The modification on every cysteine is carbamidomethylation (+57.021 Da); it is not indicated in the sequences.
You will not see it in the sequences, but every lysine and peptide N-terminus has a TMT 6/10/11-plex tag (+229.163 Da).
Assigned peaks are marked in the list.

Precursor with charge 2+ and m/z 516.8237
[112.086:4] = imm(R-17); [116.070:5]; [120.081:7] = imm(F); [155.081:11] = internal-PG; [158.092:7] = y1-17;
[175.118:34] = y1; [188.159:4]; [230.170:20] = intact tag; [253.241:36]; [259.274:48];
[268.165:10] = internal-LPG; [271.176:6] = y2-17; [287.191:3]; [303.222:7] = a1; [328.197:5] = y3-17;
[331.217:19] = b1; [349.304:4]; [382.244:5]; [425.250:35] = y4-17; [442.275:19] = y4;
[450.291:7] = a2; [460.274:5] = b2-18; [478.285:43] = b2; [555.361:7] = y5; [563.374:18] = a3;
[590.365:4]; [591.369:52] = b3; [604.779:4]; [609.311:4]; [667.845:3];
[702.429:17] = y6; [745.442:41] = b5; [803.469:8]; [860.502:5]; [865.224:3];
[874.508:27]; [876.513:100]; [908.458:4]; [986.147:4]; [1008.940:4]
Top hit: TFLPGLR
How sure: 0.98
Lower-ranked matches: none close
Monoisotopic mass: 1031.6331 Da; Error: -0.2 ppm; Neutral mass: 1031.633 Da

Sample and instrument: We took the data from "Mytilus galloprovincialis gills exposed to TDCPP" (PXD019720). The biological material was derived from Mytilus galloprovincialis. Recorded for this sample: run type: fraction series; material: gills; mixed conditions: control, solvent control (acetone) and TDCPP 10 µg/L at 7 and 28 days; extract: high pH reversed-phase peptide fraction; fraction: fraction 8. Proteolysis was carried out with trypsin. MS used: LTQ Orbitrap Elite.